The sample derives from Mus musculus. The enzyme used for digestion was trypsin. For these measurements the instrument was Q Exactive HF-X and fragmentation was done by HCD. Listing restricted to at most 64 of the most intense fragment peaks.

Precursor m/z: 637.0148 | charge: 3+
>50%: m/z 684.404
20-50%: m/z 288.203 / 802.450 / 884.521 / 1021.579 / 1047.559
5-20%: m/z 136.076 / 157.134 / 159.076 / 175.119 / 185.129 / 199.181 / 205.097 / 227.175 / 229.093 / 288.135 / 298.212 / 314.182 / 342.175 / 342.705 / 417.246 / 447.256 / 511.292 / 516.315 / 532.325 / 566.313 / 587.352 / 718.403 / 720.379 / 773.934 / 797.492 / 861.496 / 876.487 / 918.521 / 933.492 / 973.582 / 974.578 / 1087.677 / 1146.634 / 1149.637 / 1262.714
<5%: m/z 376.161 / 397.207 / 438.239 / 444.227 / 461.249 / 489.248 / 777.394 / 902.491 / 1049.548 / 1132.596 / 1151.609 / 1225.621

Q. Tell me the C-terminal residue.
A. Arginine, i.e. R.

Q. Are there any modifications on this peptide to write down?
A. No, nothing to report.

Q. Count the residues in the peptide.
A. The peptide has 18 residues.

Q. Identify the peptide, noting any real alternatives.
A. GTFGGNIIQHSIPAVELR [99%]

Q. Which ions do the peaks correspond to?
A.
175.119  y1
288.203  y2
417.246  y3
516.315  y4
587.352  y5
684.404  y6
342.705  y6 2+
797.492  y7
884.521  y8
1021.579  y9
511.292  y9 2+
1149.637  y10
1262.714  y11
773.934  y14 2+
802.450  y15 2+
159.076  b2
1225.621  b12
566.313  y10-H2O 2+
288.135  b3-H2O
199.181  int. II-CO
205.097  int. FG
227.175  int. II
229.093  int. GGN
342.175  int. GGNI
376.161  int. FGGN
397.207  int. PAVE
Probably co-isolated: KVESLWPIFR (2+, m/z 637.87): y4 532.325, y5 718.403, y7 918.521, y8 1047.559, y9 1146.634